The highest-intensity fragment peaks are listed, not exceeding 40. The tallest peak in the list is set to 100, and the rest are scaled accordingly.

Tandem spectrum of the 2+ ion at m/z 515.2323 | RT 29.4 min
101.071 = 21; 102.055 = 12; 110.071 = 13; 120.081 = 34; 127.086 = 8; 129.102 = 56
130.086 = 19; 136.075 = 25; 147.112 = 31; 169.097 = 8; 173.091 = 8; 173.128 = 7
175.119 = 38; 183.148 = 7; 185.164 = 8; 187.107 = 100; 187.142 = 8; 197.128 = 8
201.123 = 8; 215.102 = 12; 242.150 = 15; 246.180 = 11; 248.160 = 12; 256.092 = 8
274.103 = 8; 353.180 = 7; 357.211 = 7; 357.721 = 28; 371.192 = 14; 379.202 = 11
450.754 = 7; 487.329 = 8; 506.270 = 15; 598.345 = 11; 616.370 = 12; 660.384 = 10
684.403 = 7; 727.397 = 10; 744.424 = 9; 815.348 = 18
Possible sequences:
1) DVDSAYMTK, confident, 98%
Mods: none; Formula: C43H68N10O17S; Calculated mass: 1028.4485 Da; Precursor mass error: +1.5 ppm; Matched intensity: 43%; Bonds covered: 4 of 8; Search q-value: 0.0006; Protein match: Keratin, type II cytoskeletal 1 (Krt1, P04104); Residues: 298-306; Order not fixed by the main ion series: D1-V2, D3-Y6
Annotated peaks: 187.107 a2, 129.102 y1-H2O, 147.112 y1, 136.075 imm(Y), 130.086 y1-NH3, 248.160 y2, 215.102 b2, 379.202 y3, 274.103 int(DSA), 256.092 int(DSA-H2O)

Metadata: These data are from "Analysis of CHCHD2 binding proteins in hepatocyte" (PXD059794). The sample was taken from Mus musculus. Sample conditions: material: primary hepatocytes; genotype: overexpression of human CHCHD2 (adenovirus); extract: co-immunoprecipitation eluate. Proteins were proteolysed with trypsin. Acquisition was done on Q Exactive HF.